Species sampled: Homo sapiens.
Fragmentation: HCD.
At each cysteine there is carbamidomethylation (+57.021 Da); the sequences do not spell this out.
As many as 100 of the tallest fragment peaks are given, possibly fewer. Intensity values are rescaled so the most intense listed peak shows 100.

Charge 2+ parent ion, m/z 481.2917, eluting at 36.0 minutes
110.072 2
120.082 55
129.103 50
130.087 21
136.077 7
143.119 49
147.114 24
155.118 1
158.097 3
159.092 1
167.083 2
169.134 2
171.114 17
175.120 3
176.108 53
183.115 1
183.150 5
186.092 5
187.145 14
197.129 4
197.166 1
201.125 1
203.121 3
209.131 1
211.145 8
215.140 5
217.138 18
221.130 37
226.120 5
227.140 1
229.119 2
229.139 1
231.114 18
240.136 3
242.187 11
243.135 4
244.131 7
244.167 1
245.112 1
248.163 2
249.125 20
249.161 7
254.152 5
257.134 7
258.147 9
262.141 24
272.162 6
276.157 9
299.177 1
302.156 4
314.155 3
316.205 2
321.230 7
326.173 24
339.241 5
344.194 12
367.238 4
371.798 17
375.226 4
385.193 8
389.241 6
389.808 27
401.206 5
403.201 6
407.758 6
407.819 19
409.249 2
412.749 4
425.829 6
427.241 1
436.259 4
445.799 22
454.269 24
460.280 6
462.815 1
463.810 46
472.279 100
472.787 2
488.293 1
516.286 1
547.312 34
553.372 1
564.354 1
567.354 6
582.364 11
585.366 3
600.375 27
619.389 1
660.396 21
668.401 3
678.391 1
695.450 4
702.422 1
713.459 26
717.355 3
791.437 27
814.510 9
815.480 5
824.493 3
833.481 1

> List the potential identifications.
- FTIKPLDK (0.99)

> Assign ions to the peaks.
- immonium F, 120.082
- y1-H2O, 129.103
- y1-NH3, 130.087
- y1, 147.114
- a2, 221.130
- b2-H2O, 231.114
- y2-H2O, 244.131
- y2-NH3, 245.112
- b2, 249.125
- y2, 262.141
- int. PLD, 326.173
- int. IKP, 339.241
- y3, 375.226
- y7²⁺, 407.758
- y4-H2O, 454.269
- y4, 472.279
- y5-H2O, 582.364
- y5, 600.375
- y6-H2O, 695.450
- y6, 713.459
- y7, 814.510

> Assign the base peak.
Assignment for m/z 472.279: y4, i.e. the last 4 residues (PLDK), charge 1+.

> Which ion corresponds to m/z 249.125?
The ion b2 gives the peak at m/z 249.125; it corresponds to the first 2 residues (FT), charge 1+.

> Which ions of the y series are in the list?
y1, y2, y3, y4, y5, y6 and y7.

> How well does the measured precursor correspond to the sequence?
Using the theoretical m/z of 481.2895, one obtains an error of +4.6 ppm.